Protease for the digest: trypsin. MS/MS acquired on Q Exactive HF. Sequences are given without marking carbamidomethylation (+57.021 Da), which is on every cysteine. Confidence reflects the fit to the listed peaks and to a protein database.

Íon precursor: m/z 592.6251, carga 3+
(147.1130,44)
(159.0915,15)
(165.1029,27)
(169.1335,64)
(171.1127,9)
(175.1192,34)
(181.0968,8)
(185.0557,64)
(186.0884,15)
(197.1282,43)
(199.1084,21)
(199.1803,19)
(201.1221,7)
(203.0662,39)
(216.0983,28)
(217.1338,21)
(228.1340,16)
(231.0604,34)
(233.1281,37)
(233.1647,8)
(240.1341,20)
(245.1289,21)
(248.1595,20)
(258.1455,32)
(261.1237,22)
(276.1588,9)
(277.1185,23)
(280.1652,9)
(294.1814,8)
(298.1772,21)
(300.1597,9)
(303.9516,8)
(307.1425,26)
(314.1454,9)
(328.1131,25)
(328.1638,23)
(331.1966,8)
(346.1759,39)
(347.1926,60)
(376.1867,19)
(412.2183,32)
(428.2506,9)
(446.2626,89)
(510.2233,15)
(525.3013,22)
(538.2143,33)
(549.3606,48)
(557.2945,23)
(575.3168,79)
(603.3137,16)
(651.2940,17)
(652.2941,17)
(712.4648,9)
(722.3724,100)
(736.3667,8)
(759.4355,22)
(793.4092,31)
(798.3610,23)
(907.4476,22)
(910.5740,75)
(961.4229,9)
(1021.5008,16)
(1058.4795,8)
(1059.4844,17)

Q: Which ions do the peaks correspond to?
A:
ion	m/z
y1 +K	147.1130
y2 +E	276.1588
y3 +A	347.1926
y4 +V	446.2626
y6 +FE	722.3724
y7 +A	793.4092
y8 +N	907.4476
y9 +N	1021.5008
b2 +DD	231.0604
b3 +P	328.1131
y2-H2O	258.1455
y4-H2O	428.2506
y5-H2O	557.2945
b5-H2O	510.2233
a2	203.0662
int. PVT-H2O	280.1652
int. PVT	298.1772
int. FEV	376.1867
int. PVTN	412.2183
int. PVTNL	525.3013

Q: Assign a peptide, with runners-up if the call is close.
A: DDPVTNLNNAFEVAEK (high, 90%)

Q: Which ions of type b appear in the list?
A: b2 and b3.

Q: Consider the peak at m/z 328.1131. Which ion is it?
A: The signal at m/z 328.1131 is annotated b3: the first 3 residues (DDP), charge 1+.

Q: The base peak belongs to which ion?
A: The signal at m/z 722.3724 is annotated y6: the last 6 residues (FEVAEK), charge 1+.